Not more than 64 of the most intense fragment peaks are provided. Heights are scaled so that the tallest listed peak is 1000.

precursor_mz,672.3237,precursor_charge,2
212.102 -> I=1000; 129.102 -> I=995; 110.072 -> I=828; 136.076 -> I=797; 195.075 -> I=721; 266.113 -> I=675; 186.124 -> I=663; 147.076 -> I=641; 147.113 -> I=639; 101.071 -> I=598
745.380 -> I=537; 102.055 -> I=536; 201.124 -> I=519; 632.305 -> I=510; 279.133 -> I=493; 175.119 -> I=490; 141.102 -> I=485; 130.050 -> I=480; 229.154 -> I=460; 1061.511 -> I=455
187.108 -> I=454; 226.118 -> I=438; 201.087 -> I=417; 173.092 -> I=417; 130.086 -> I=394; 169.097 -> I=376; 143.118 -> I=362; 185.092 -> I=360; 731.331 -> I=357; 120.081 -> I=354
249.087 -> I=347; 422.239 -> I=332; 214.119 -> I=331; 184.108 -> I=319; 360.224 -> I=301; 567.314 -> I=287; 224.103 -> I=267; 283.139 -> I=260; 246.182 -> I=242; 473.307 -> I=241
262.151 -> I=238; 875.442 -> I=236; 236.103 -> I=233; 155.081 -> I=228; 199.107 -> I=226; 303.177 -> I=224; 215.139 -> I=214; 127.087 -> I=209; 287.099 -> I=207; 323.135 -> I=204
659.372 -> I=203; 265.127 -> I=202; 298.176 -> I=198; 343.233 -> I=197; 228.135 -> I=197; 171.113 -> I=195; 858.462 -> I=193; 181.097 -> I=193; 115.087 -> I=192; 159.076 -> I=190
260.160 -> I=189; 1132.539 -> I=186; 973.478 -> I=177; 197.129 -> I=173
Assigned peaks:
- 147.113: y1
- 246.182: y2
- 360.224: y3
- 473.307: y4
- 659.372: y6
- 875.442: y8
- 1061.511: y10
- 1132.539: y11
- 212.102: b2
- 283.139: b3
- 129.102: y1-H2O
- 130.086: y1-NH3
- 229.154: y2-NH3
- 195.075: b2-NH3
- 265.127: b3-H2O
- 266.113: b3-NH3
- 323.135: b4-NH3
- 184.108: a2
- 226.118: int PAG
- 102.055: imm. E
Leading candidate: NPAGEDTADINVK, almost certain
Mods: none
Elemental formula: C55H90N16O23
Matched intensity: 36%
Backbone bonds with an ion: 8 of 12
From protein: Myosin-binding protein C, cardiac-type (mybpc3, A0A1L1QZU5)
Residues whose order the peaks leave open: N1-P2, G4-E5, D6-T7, A8-D9

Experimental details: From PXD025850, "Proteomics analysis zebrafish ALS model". Organism(s): Danio rerio. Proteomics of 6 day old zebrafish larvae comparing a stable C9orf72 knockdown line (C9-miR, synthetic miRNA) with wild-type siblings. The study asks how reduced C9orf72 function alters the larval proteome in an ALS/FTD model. Sample details: material: whole larvae; time: 6 days post fertilization. Enzymatic digestion was performed using trypsin. Instrument: Q Exactive.